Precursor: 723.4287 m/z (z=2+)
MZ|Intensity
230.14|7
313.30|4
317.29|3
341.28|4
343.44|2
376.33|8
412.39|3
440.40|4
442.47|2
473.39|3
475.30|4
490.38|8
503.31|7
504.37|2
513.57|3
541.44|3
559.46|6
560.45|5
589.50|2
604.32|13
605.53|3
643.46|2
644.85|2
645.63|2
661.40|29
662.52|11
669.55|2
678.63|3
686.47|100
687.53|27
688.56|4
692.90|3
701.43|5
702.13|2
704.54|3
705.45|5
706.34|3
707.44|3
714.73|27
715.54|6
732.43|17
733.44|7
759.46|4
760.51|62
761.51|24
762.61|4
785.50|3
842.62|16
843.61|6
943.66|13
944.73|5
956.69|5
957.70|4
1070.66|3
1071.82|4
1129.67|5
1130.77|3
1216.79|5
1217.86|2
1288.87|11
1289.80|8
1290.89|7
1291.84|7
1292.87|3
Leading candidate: (+229.16)-SWTGVPVNK(+229.16)
Confidence: 99%
Formula: C61[13C]8H110N14[15N]2O17; Error: -1.1 ppm; Matched intensity: 74%; Measured neutral mass: 1444.843 Da; Cleavage: one end was not made by the enzyme
Peak labels: b1+ (317.29), y1+ (376.33), y2-NH3+ (473.39), a2+ (475.30), y2+ (490.38), b2+ (503.31), b2+ isotope (504.37), y3+ (589.50), b3+ (604.32), b4-H2O+ (643.46), b4+ (661.40), b4+ isotope (662.52), y4-NH3+ (669.55), y4+ (686.47), y4+ isotope (687.53), prec-H2O++ (714.73), a5+ (732.43), b5+ (760.51), b5+ isotope (761.51), y5+ (785.50), y6+ (842.62), y6+ isotope (843.61), y7+ (943.66), y7+ isotope (944.73), b7+ (956.69), b7+ isotope (957.70), b8+ (1070.66), y8+ (1129.67), y8+ isotope (1130.77)

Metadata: Organism: Synechococcus elongatus PCC 7942 = FACHB-805. The sample: strain: PCC 7942; time: dusk; extract: soluble supernatant fraction. Proteolysis: trypsin. Note that the data were acquired on Orbitrap Fusion Lumos with CID fragmentation. The fragment scans are low resolution (about ±0.5 m/z).